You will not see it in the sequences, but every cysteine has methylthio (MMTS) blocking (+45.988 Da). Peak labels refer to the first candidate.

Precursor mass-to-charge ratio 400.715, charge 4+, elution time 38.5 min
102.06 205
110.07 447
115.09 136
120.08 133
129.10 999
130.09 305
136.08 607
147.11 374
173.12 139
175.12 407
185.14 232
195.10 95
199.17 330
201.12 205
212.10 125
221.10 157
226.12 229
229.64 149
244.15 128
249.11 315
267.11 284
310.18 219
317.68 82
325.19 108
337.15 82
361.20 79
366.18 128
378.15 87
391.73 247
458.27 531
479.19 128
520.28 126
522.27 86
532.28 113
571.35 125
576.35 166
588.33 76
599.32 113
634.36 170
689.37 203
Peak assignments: 129.10 = y1-H2O, 136.08 = imm(Y), 110.07 = imm(H), 147.11 = y1, 130.09 = y1-NH3, 310.18 = y2, 102.06 = imm(E), 201.12 = a2, 634.36 = y5, 366.18 = b3, 520.28 = y4-NH3, 325.19 = int. PQV, 317.68 = y5++
Shortlist: {"VEHETLKEPQVYK": "strong"}
Elemental formula: C72H114N18O23
Theoretical neutral mass: 1598.8304 Da
Matched intensity: 45%
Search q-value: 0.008
Precursor neutral mass: 1598.831 Da
Order taken from the database: V1-H3, E4-E8, P9-V11

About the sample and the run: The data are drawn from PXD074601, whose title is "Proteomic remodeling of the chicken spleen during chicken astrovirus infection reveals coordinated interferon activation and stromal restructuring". The sample under study is from Gallus gallus. Spleen homogenized in SDS buffer, FASP digestion with trypsin/LysC after TCEP reduction and MMTS alkylation; nanoAcquity UPLC RP-18 160 min gradient, Q Exactive, data-dependent top-12 MS/MS, label-free quantification. Sample conditions: strain: specific-pathogen-free White Leghorn; material: spleen; time: 4 days post-infection. Protease for the digest: trypsin. Analysis was carried out on Q Exactive.